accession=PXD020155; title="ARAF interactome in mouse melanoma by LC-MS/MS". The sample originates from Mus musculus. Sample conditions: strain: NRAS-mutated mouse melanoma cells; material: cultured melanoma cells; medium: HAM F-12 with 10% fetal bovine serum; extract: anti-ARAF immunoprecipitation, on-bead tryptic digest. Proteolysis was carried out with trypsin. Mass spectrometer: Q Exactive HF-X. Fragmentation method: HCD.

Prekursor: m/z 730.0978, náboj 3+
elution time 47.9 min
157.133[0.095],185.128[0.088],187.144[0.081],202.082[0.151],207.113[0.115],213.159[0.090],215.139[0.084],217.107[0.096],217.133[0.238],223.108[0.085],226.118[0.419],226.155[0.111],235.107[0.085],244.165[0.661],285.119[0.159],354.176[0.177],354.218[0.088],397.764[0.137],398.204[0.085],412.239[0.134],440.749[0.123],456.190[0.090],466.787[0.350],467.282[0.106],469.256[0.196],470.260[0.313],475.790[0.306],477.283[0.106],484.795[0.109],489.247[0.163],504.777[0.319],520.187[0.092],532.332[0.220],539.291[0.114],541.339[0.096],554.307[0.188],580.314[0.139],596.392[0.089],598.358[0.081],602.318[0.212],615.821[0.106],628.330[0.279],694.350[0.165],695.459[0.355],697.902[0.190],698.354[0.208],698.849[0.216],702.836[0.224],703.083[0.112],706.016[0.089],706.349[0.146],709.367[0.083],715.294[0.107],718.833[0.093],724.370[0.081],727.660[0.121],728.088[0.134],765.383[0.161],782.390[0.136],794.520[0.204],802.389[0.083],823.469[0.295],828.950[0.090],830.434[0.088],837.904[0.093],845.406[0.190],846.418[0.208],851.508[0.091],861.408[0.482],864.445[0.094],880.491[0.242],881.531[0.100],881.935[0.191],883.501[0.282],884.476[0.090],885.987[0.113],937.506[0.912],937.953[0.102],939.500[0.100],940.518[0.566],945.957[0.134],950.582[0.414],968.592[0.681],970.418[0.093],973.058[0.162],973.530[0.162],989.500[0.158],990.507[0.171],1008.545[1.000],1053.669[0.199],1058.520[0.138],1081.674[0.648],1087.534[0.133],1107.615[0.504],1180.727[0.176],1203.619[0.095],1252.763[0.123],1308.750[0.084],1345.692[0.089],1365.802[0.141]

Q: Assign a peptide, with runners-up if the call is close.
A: VQRVLVVSSIVAGGPQKPEPK
Estimated probability: 99%

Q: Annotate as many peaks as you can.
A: 1008.545 is y(10), 937.506 is y(9), 968.592 is b(9), 244.165 is y(2), 1081.674 is b(10), 1107.615 is y(11), 226.118 is internal-PQ, 950.582 is b(9)-H2O, 695.459 is b(6), 504.777 is y(10) 2+, 470.260 is y(4), 475.790 is b(9)-H2O 2+, 823.469 is y(7), 880.491 is y(8), 532.332 is b(10)-H2O 2+, 794.520 is b(7), 1053.669 is a(10), 469.256 is y(9) 2+, 554.307 is y(11) 2+, 1180.727 is b(11), 973.058 is b(19) 2+, 1365.802 is b(14), 397.764 is b(7) 2+, 412.239 is y(7) 2+, 440.749 is y(8) 2+, 226.155 is y(2)-H2O, 484.795 is b(9) 2+, 541.339 is b(10) 2+, 851.508 is b(17)-NH3 2+, 213.159 is internal-VL, 596.392 is b(5), 598.358 is y(5)

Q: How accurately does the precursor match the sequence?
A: Taking 730.0986 as the calculated m/z, the error equals -1.1 ppm.

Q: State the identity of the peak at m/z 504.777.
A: The peak at m/z 504.777 comes from y(10) 2+, that is, the last 10 residues (AGGPQKPEPK), charge 2+.